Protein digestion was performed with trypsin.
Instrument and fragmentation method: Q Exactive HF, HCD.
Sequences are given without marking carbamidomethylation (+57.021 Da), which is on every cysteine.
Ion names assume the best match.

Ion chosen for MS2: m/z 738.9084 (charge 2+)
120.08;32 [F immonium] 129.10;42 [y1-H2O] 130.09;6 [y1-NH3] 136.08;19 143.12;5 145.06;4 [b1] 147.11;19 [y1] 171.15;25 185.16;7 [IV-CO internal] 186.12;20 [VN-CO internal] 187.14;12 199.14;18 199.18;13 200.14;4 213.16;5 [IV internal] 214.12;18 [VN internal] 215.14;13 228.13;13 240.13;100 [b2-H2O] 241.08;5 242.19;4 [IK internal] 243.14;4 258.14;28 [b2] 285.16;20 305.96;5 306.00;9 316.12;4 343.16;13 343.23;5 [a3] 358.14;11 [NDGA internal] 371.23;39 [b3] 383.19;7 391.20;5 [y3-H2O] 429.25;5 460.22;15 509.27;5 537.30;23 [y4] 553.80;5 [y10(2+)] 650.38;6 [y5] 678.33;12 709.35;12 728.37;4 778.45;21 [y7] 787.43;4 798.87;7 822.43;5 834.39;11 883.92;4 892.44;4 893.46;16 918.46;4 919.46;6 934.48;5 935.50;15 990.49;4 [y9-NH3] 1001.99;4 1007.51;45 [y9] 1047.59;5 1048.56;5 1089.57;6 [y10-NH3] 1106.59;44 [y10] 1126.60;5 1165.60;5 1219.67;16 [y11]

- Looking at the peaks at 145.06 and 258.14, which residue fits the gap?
  Spacing 113.08 -> leucine or isoleucine (L/I), residue mass 113.08.

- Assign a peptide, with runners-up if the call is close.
  (+43.01)-TIIVNDGAIKFDK (90%)

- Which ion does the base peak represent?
  m/z 240.13 is b2-H2O: the first 2 residues (TI), charge 1+ after loss of water.

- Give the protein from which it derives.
  Oxidoreductase (CD630_16230, Q186H7), residues 542 to 554.